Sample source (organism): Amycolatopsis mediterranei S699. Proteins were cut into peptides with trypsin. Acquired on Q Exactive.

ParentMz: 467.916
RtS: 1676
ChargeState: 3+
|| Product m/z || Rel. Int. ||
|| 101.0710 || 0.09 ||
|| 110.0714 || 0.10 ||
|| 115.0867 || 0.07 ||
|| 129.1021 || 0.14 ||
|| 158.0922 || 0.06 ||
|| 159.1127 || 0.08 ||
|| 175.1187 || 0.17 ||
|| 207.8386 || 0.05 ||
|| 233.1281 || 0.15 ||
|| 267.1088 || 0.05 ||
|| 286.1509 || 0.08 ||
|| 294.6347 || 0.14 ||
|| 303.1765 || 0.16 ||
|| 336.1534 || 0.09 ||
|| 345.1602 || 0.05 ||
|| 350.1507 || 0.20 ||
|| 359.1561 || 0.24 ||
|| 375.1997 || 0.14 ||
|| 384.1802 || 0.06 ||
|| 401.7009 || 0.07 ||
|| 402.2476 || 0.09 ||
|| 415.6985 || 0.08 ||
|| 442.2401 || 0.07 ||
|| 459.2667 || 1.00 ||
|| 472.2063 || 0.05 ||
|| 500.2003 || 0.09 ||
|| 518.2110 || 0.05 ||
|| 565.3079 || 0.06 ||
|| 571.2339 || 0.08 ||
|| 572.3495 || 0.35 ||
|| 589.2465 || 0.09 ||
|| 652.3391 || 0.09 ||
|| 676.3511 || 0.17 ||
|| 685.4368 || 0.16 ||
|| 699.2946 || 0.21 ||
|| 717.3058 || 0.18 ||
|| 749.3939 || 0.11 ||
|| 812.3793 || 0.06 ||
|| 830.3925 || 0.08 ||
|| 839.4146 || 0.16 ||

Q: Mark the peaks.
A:
175.1187	y1
303.1765	y3
402.2476	y4
459.2667	y5
572.3495	y6
685.4368	y7
267.1088	b2
518.2110	b4
589.2465	b5
717.3058	b6
359.1561	b6²⁺
830.3925	b7
415.6985	b7²⁺
158.0922	y1-NH3
286.1509	y3-NH3
442.2401	y5-NH3
500.2003	b4-H2O
571.2339	b5-H2O
699.2946	b6-H2O
350.1507	b6-H2O²⁺
812.3793	b7-H2O
101.0710	imm(Q)
110.0714	imm(H)

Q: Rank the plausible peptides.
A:
1) EHNHAQLIGVGAR (confidence 0.99)

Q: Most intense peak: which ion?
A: Ion: y5. m/z: 459.2667. Corresponds to the last 5 residues (GVGAR), charge 1+.

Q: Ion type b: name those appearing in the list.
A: b2, b4, b5, b6 and b7.

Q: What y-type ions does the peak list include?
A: y1, y3, y4, y5, y6 and y7.

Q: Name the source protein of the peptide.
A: Ribose-5-phosphate isomerase B (RAM_34950, A0A9R0UC65), residues 98 to 110.